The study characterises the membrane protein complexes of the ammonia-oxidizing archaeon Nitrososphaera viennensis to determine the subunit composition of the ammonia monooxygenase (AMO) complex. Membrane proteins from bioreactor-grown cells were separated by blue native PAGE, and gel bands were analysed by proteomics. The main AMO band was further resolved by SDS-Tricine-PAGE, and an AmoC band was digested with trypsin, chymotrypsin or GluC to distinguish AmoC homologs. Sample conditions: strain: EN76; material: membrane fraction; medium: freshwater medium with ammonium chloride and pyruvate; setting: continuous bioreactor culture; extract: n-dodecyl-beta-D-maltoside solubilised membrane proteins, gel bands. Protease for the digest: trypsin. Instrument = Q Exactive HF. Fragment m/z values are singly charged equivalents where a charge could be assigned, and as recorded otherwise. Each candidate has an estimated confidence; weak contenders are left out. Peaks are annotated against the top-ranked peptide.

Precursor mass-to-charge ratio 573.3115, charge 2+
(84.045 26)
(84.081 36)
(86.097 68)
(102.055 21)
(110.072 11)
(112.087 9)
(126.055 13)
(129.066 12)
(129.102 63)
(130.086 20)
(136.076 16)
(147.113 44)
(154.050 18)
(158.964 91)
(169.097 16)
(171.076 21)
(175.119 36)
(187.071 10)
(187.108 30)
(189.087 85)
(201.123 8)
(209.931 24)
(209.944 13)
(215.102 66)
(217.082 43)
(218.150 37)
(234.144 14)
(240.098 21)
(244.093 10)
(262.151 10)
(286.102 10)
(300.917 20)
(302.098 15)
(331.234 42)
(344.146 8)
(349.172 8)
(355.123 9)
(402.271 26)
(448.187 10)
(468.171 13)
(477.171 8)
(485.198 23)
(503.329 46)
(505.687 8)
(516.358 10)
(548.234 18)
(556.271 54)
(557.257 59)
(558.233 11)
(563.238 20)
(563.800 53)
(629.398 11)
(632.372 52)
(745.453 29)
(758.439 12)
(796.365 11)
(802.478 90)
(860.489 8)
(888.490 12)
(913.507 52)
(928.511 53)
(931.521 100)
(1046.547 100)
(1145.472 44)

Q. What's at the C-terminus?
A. Residue: arginine (R).

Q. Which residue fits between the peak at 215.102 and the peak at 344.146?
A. Measured gap 129.044 versus residue mass 129.043: a match to glutamate (E).

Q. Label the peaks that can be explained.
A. 175.119 -> y1 | 503.329 -> y4 | 632.372 -> y5 | 745.453 -> y6 | 802.478 -> y7 | 931.521 -> y8 | 1046.547 -> y9 | 215.102 -> b2 | 344.146 -> b3 | 913.507 -> y8-H2O | 187.108 -> a2 | 302.098 -> int(DEG) | 84.045 -> imm. E-H2O | 84.081 -> imm. K-NH3 | 86.097 -> imm. L/I | 102.055 -> imm. E | 112.087 -> imm. R-NH3

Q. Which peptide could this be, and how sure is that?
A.
- VDEGLESLKR - confident, 99%

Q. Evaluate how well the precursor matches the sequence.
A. Theoretical m/z = 573.3117, thus error = -0.3 ppm.

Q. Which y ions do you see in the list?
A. y1, y4, y5, y6, y7, y8 and y9.